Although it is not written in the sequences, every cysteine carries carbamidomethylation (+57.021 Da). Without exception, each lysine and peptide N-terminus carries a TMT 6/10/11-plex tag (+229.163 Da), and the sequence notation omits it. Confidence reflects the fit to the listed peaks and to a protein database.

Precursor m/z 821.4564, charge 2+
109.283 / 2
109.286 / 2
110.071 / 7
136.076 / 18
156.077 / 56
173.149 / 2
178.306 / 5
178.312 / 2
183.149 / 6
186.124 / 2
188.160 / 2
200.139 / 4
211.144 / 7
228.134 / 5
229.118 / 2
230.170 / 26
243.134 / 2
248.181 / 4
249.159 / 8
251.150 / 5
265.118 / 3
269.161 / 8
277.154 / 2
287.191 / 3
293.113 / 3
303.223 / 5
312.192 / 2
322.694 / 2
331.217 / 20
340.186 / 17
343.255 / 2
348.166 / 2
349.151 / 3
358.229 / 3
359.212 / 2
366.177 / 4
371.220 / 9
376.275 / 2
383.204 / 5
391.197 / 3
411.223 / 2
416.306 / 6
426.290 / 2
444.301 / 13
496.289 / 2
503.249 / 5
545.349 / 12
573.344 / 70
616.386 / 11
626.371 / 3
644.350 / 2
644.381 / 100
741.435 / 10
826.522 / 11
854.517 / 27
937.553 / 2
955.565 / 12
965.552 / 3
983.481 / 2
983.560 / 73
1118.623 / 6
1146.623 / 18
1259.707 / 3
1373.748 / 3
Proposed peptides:
* TLEAPLEYINLH (confidence 0.99)
Monoisotopic mass: 1640.8977 Da
Intensity explained: 91%
Cleavages seen: 11 of 11
From protein: Sucrase-isomaltase, intestinal (Mgam, A0A571BF69)
Neutral mass: 1640.898 Da
Specificity: one end was not made by the enzyme
Fragment ions:
m/z 110.071: immonium H
m/z 136.076: immonium Y
m/z 156.077: y1
m/z 183.149: int(PL-CO)
m/z 200.139: int(IN-CO)
m/z 211.144: int(PL)
m/z 228.134: int(IN)
m/z 230.170: tag ion
m/z 243.134: int(LE)
m/z 249.159: int(YI-CO)
m/z 251.150: y2-H2O
m/z 265.118: int(EY-CO)
m/z 269.161: y2
m/z 277.154: int(YI)
m/z 293.113: int(EY)
m/z 303.223: a1
m/z 331.217: b1
m/z 340.186: int(PLE)
m/z 366.177: y3-NH3
m/z 383.204: y3
m/z 391.197: int(YIN)
m/z 411.223: int(LEAP)
m/z 416.306: a2
m/z 426.290: b2-H2O
m/z 444.301: b2
m/z 496.289: y4
m/z 503.249: int(PLEY)
m/z 545.349: a3
m/z 573.344: b3
m/z 616.386: a4
m/z 626.371: b4-H2O
m/z 644.381: b4
m/z 741.435: b5
m/z 826.522: a6
m/z 854.517: b6
m/z 955.565: a7
m/z 965.552: b7-H2O
m/z 983.560: b7
m/z 1118.623: a8
m/z 1146.623: b8
m/z 1259.707: b9
m/z 1373.748: b10

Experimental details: The sample comes from Mus musculus. Experimental condition: material: jejunal tissue. The proteins underwent trypsin digestion. Fragment spectra were generated by HCD and measured on Orbitrap Fusion Lumos.